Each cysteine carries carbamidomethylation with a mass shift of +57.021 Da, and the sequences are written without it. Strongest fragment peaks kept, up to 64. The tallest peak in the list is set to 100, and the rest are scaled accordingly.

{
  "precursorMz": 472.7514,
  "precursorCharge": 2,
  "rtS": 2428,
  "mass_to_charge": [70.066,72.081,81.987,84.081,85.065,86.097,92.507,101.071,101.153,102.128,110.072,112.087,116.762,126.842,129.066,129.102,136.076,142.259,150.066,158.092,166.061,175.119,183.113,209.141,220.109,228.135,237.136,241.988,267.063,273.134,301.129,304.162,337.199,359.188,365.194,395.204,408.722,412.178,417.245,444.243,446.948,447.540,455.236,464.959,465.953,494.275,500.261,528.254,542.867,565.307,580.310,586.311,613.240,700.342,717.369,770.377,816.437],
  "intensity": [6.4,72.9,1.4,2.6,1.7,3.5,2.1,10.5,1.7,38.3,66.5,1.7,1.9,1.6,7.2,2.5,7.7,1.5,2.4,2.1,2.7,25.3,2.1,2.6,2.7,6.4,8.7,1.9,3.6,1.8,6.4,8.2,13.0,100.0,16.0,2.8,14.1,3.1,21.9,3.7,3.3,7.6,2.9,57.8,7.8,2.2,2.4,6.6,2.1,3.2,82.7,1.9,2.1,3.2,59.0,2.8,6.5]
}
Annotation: 359.188 y5^2, 580.310 y4, 72.081 imm. V, 110.072 imm. H, 717.369 y5, 175.119 y1, 417.245 y3, 365.194 b4, 408.722 y6^2, 337.199 a4, 101.071 a2, 237.136 internal VH, 304.162 y2, 136.076 imm. Y, 129.066 b2, 528.254 b5, 816.437 y6, 301.129 internal HY, 228.135 b3, 444.243 y7^2, 86.097 imm. L/I, 700.342 y5-NH3, 770.377 b7, 209.141 internal VH-CO, 500.261 a5, 158.092 y1-NH3, 273.134 internal HY-CO, 112.087 imm. R-NH3
Assignment: GAVHYLER
Reliability: secure, 99%
Alternative assignments: n/a
Precursor error: +0.7 ppm; Intensity explained: 76%; Residues the ladder does not order: none

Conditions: Sample conditions: organism: Ixodes scapularis; material: saliva. The protease used was trypsin. Instrument = Q Exactive.